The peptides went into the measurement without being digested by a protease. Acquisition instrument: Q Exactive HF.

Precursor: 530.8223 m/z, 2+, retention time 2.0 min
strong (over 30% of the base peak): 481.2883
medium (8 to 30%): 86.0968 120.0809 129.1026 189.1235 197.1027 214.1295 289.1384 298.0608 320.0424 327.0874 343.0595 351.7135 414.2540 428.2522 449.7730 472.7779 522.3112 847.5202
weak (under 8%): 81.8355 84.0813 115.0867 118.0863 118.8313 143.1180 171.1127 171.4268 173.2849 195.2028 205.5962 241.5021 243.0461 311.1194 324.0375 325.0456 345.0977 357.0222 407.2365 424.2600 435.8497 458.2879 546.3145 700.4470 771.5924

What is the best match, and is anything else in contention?
GRFGKRGLAV
Chance of being right: 0.99

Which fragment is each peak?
{"imm. K-NH3": 84.0813, "imm. L/I": 86.0968, "y1": 118.0863, "imm. F": 120.0809, "y2-H2O": 171.1127, "y2": 189.1235, "b2-NH3": 197.1027, "b2": 214.1295, "b6++": 351.7135, "y8++": 424.2600, "b8-NH3++": 428.2522, "p-NH3++": 522.3112, "b5": 546.3145, "y7": 700.4470, "y8": 847.5202}